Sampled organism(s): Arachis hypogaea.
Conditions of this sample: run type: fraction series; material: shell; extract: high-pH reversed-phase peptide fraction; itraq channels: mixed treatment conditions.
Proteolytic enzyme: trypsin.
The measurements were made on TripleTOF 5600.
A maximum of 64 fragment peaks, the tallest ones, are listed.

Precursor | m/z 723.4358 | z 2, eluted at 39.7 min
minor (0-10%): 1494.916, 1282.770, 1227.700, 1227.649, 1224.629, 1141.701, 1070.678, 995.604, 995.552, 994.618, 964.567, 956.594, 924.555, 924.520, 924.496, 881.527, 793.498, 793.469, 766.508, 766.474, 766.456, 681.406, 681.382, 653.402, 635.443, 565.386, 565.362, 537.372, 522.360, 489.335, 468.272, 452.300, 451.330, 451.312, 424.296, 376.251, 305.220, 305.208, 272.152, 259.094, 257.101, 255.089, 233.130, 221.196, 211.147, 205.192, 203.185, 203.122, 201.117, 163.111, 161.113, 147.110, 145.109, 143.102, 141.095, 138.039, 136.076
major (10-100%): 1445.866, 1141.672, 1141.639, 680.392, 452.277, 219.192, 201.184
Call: [+304.2054]-FLDLMAK[+304.2054]
P(correct): 99%
Other contenders: nothing close
Mods: an iTRAQ 8-plex tag on the N-terminus and an iTRAQ 8-plex tag on K7; Formula: C53[13C]14H112N14[15N]2O16S; Precursor error: -0.2 ppm; Explained intensity: 45%; Source protein: EF-hand domain-containing protein (Ahy_A05g025851, A0A444Z8W2); Protein positions: 67-73; Organism: Arachis hypogaea; Observed mass: 1444.857 Da
Peaks accounted for:
451.312 y1
522.360 y2
653.402 y3
766.474 y4
452.277 b1
565.362 b2
680.392 b3
793.469 b4
924.520 b5
995.552 b6
537.372 a2
1445.866 p